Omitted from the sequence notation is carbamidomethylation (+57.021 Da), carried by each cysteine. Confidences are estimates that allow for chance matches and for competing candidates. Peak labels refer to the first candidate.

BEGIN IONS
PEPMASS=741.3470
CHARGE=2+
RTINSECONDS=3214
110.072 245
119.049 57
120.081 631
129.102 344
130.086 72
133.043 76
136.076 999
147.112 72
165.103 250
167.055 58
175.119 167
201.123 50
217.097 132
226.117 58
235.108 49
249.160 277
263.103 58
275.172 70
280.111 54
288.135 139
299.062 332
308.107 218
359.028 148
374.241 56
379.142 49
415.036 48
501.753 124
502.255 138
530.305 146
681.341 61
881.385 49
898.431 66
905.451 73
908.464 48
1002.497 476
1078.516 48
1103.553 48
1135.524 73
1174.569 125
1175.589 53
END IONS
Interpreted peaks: 175.119 is y1 +R | 530.305 is y5 | 905.451 is y8 +PYD | 1002.497 is y9 +P | 501.753 is y9^2+ | 1103.553 is y10 +T | 1174.569 is y11 +A | 308.107 is b2 +FC | 379.142 is b3 +A | 280.111 is a2 | 120.081 is immonium F | 133.043 is immonium C(cam) | 136.076 is immonium Y | 502.255 is y9^2+ iso1
Ranking: {"FCATPPYDGNLAR": "confident"}
Molecular formula: C65H96N18O20S
Share of listed intensity explained: 53%
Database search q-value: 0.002
Precursor neutral mass: 1480.679 Da
Order not fixed by the main ion series: F1-C2, P6-D8, G9-A12

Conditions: This one is from Dreissena polymorpha. Protease used: trypsin. Measurements were performed with Q Exactive HF as the instrument.